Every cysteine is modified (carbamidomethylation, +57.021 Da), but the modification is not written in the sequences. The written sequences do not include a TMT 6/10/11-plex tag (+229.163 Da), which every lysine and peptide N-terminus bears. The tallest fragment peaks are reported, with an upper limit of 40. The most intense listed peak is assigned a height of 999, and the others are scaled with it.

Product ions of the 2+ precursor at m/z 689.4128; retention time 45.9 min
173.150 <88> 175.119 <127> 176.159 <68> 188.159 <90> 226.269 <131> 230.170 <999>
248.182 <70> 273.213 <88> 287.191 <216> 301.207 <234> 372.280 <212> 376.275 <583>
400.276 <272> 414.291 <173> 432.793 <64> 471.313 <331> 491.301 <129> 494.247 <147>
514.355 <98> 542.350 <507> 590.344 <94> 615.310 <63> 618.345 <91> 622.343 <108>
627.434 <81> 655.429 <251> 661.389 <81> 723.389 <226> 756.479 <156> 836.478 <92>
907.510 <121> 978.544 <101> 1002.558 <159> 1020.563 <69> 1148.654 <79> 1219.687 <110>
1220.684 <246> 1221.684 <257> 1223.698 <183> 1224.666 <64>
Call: GLAAITMDK (99%)
Modified residues: only the fixed ones | Elemental formula: C55[13C]8H110N12[15N]2O17S | Calculated monoisotopic mass: 1376.8103 Da | Precursor mass error: +0.5 ppm | Matched intensity: 64% | Bonds covered: 8 of 8 | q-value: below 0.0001
Matched peaks:
y1 376.275
y2 491.301
y3 622.343
y4 723.389
y5 836.478
y6 907.510
y7 978.544
b1 287.191
b2 400.276
b3 471.313
b4 542.350
b5 655.429
b6 756.479
b8 1002.558
a2 372.280
a4 514.355
a5 627.434
intact tag 230.170

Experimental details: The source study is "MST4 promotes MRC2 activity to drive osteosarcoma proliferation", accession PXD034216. Taxon: Homo sapiens. Experimental condition: strain: SaOS-2; material: osteosarcoma cells; tmt mix: MST4 overexpression and empty vector control, three replicates each. The proteins were cleaved with trypsin. Fragmentation by HCD; spectra measured on Orbitrap Fusion.